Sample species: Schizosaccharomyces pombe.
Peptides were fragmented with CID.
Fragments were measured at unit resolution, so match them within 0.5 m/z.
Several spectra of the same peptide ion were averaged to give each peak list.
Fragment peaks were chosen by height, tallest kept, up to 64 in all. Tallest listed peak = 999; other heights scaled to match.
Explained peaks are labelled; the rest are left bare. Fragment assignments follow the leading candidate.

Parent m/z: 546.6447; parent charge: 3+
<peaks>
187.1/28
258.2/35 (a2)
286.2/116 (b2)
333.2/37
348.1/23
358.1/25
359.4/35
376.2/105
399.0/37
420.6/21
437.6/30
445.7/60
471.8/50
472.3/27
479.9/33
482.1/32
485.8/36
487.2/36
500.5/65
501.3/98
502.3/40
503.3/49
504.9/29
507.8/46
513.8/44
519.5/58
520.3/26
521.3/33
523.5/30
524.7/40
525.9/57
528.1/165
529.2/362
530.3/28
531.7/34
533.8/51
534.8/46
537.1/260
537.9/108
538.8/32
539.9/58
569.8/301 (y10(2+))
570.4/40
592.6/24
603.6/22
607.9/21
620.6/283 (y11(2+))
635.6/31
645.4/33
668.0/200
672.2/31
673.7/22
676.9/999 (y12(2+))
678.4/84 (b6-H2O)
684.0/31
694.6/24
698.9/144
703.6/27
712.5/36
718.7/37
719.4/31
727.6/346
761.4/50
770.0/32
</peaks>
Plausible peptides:
  VWLTPVPGM[Oxidation]KPLQR - very high, 99%
Modified residues: oxidation on M9
Chemical formula: C76H124N20O18S
Explained intensity: 34%
Protein match: General negative regulator of transcription subunit 2 (not2, P87240)
Location: 252-265